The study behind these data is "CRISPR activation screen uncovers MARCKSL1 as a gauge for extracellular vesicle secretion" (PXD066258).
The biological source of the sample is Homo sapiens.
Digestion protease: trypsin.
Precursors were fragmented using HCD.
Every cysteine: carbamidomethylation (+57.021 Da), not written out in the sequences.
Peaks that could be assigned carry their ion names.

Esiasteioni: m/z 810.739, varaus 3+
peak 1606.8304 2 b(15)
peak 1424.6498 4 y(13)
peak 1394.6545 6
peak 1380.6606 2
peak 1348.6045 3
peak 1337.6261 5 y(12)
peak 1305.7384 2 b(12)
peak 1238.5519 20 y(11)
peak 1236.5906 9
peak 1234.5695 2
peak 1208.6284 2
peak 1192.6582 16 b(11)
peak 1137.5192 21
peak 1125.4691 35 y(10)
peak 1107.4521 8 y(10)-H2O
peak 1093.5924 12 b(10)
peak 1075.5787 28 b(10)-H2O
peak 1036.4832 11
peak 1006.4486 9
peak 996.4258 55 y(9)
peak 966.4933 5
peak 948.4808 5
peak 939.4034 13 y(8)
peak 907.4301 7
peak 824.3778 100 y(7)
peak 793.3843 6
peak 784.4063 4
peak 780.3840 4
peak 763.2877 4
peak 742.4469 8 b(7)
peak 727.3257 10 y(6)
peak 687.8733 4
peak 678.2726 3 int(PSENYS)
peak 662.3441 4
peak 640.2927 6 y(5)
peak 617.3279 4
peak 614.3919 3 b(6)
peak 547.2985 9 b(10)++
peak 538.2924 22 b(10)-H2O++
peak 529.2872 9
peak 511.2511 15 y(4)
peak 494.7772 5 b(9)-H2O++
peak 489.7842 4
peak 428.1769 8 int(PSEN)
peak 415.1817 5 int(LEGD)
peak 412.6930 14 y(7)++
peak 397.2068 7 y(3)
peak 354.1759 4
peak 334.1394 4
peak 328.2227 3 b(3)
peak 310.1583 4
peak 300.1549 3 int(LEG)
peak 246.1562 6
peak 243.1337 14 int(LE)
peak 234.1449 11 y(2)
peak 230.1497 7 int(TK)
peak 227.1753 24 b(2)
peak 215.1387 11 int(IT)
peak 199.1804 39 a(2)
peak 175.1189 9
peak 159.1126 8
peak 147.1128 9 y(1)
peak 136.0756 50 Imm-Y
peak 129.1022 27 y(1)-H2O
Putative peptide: IITKGTQTYSVLEGDPSENYSK (99%)
Elemental formula: C106H168N26O39
Calculated monoisotopic mass: 2429.1962 Da
Intensity explained: 80%
Backbone bonds with an ion: 17 of 21
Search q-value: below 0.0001
Taxon: Homo sapiens
Observed mass: 2429.195 Da
Order not shown by the fragments: K4-T6, T8-Y9